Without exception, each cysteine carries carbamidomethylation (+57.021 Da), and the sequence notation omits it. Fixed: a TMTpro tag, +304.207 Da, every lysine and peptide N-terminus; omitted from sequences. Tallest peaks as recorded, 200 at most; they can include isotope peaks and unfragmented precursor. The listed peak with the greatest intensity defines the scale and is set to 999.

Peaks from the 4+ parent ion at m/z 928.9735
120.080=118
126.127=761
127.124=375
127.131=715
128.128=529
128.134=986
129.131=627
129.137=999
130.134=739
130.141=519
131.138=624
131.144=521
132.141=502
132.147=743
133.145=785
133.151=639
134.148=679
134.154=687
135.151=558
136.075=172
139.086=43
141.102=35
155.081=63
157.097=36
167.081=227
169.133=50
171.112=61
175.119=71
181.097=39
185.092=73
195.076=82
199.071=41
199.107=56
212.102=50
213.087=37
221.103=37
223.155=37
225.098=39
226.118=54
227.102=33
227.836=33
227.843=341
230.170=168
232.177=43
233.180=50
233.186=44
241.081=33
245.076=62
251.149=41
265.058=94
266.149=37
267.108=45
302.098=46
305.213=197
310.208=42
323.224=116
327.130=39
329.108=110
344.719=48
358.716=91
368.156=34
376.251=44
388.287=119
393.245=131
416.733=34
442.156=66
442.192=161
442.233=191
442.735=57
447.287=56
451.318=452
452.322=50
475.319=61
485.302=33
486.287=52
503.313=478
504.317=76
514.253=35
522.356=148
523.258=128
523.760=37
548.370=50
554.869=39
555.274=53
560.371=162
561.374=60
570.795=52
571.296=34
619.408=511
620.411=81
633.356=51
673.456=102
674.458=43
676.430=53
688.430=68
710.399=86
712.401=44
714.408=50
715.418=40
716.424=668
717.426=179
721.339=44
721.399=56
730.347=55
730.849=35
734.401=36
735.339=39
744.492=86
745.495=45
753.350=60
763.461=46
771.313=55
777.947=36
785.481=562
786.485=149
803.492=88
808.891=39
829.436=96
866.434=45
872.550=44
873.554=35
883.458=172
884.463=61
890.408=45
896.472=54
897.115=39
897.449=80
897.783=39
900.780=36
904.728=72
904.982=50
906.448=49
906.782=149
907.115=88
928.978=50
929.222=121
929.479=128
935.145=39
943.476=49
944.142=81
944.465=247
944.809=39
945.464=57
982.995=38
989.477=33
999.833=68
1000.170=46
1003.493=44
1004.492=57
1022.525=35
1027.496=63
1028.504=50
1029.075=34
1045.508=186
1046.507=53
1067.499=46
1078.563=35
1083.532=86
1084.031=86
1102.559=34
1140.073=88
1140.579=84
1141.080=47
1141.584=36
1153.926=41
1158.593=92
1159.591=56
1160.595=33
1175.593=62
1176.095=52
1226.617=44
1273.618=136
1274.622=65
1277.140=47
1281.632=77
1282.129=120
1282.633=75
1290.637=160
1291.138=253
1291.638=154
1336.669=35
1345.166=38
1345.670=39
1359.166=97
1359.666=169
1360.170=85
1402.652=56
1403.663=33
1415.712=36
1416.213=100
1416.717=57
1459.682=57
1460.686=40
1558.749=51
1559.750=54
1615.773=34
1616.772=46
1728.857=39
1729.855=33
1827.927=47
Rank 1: PTPNDDTLDEGVGLVHSNIATEHIPS[Phospho]PAK
Match probability: 99%
Chemical formula: C146[13C]14H257N38[15N]4O56P; Calculated mass: 3711.8642 Da; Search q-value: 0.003; From protein: Hydroxymethylglutaryl-CoA synthase, cytoplasmic (HMGCS1, Q01581); Position in protein: 470-498; Species: Homo sapiens; Measured neutral mass: 3711.865 Da; Residues the ladder does not order: P1-T2, P3-N4, S17-N18, T21-E22, P25-S26
Ion assignments:
451.318,y1+
522.356,y2+
619.408,y3+
310.208,y3++
883.458,y5+
442.233,y5++
943.476,y14++
503.313,b2+
714.408,b4+
829.436,b5+
944.465,b6+
1045.508,b7+
1158.593,b8+
1273.618,b9+
1402.652,b10+
1459.682,b11+
1558.749,b12+
1615.773,b13+
1728.857,b14+
1827.927,b15+
982.995,b16++
1083.532,b18++
1140.073,b19++
1175.593,b20++
1290.637,b22++
1359.166,b23++
906.448,b23+++
1415.712,b24++
944.142,b24+++
688.430,y4-H3PO4+
344.719,y4-H3PO4++
785.481,y5-H3PO4+
866.434,y5-NH3+
393.245,y5-H3PO4++
633.356,y9-H3PO4++
1029.075,y17-H3PO4++
485.302,b2-H2O+
1027.496,b7-H2O+
1281.632,b22-H2O++
475.319,a2+
157.097,int GV
171.112,int GL
181.097,int TP-H2O
199.107,int TP
212.102,int PN
223.155,int HI-CO
225.098,int HS
245.076,int DE
251.149,int HI
265.058,int PS[Phospho]
267.108,int EH
302.098,int DEG
327.130,int PND
368.156,int TEH
442.156,int PNDD
305.213,tag ion
126.127,reporter
127.124,reporter
127.131,reporter
128.128,reporter
128.134,reporter
129.131,reporter
129.137,reporter
130.134,reporter
130.141,reporter
131.138,reporter
131.144,reporter
132.141,reporter
132.147,reporter
133.145,reporter
133.151,reporter
134.148,reporter
134.154,reporter
135.151,reporter
442.735,y5++ M+1
452.322,y1+ M+1
504.317,b2+ M+1
620.411,y3+ M+1
715.418,b4+ M+1
786.485,y5-H3PO4+ M+1
884.463,y5+ M+1
906.782,b23+++ M+1
907.115,b23+++ M+2
945.464,b6+ M+1
1028.504,b7-H2O+ M+1
1046.507,b7+ M+1
1084.031,b18++ M+1
1140.579,b19++ M+1
1141.080,b19++ M+2
1141.584,b19++ M+3
1159.591,b8+ M+1
1160.595,b8+ M+2
1176.095,b20++ M+1
1274.622,b9+ M+1
1282.129,b22-H2O++ M+1
1282.633,b22-H2O++ M+2
1291.138,b22++ M+1
1291.638,b22++ M+2
1359.666,b23++ M+1
1360.170,b23++ M+2
1403.663,b10+ M+1
1416.213,b24++ M+1
1416.717,b24++ M+2
1460.686,b11+ M+1
1559.750,b12+ M+1
1616.772,b13+ M+1
1729.855,b14+ M+1

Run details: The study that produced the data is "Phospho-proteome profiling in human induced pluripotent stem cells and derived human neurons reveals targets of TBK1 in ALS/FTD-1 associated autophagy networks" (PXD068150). The sample was taken from Homo sapiens. The study identifies TBK1 phosphorylation targets linked to ALS/FTD by comparing isogenic induced pluripotent stem cell lines with different TBK1 genotypes, both as proliferating stem cells and as induced excitatory neurons. Samples were multiplexed with TMTpro 18-plex labels and analysed by phosphoproteomics normalised to protein abundance. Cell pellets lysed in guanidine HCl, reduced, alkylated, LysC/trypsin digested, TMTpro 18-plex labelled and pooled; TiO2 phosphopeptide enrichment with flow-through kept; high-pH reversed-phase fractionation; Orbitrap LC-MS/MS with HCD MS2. Enzymatic digestion was performed using trypsin. The fragments were produced by HCD.